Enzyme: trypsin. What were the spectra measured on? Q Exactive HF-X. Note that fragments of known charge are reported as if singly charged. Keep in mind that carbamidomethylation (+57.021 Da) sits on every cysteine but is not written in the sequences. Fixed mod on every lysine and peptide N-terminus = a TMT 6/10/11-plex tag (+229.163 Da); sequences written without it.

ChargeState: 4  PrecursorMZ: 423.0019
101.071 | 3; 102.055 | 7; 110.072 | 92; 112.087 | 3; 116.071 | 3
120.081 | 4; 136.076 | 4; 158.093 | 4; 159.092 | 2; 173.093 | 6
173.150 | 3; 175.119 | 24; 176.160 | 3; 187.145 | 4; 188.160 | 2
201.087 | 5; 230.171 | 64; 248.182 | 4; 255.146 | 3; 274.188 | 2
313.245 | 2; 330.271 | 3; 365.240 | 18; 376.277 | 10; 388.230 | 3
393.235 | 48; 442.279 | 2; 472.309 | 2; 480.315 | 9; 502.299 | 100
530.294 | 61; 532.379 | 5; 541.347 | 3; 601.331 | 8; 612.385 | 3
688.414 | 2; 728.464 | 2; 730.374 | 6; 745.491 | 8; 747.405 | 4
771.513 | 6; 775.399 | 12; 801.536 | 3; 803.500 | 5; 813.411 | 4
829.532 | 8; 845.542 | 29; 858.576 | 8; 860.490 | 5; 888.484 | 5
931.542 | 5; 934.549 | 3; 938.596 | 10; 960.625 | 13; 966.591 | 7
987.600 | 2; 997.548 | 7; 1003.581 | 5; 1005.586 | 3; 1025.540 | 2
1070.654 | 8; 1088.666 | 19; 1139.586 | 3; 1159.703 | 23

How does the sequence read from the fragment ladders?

Precursor: m/z 423.0019; charge: 4+; neutral mass: 1687.978 Da.

Starting from water plus a proton (19.018), the y series reads from the C-terminus:
y1 175.119: +156.101 = R
y2 274.188: +99.069 = V
y3 388.230: +114.042 = N
y4 745.491: +357.261 = K(+229.16)
y5 858.576: +113.085 = L/I
y7 1088.666: +230.090 = a gap, perhaps E + T, or M + V
y8 1159.703: +71.037 = A
What is left from the last y ion to MH+: 529.28 = a gap, perhaps H + Y, or N + W, after taking off the terminal +229.16

b series read N-terminus first; origin at a proton (1.007):
b1 393.235: +392.228 = Y with the terminal +229.16
b2 530.294: +137.059 = H
b3 601.331: +71.037 = A
b4 730.374: +129.043 = E

Between the cleavages of b 730.374 and y 858.576, by the precursor mass: 101.04 = T

The matched peptide is YHAETIKNVR, calculated mass 1687.978 Da. The steps do not tell L from I, so the letters chosen there are not shown by the ladders.

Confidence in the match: confident, 99%
Peak labels: 502.299 a2, 110.072 Imm-H, 230.171 tag ion, 530.294 b2, 393.235 b1, 175.119 y1, 1159.703 y8, 1088.666 y7, 365.240 a1, 480.315 y6 2+, 745.491 y4, 858.576 y5, 601.331 b3, 1070.654 y7-H2O, 102.055 Imm-E, 173.093 AE-CO internal, 730.374 b4, 201.087 AE internal, 813.411 b5-H2O, 158.093 y1-NH3, 136.076 Imm-Y, 112.087 Imm-R-NH3, 388.230 y3, 274.188 y2, 728.464 y4-NH3, 472.309 KN internal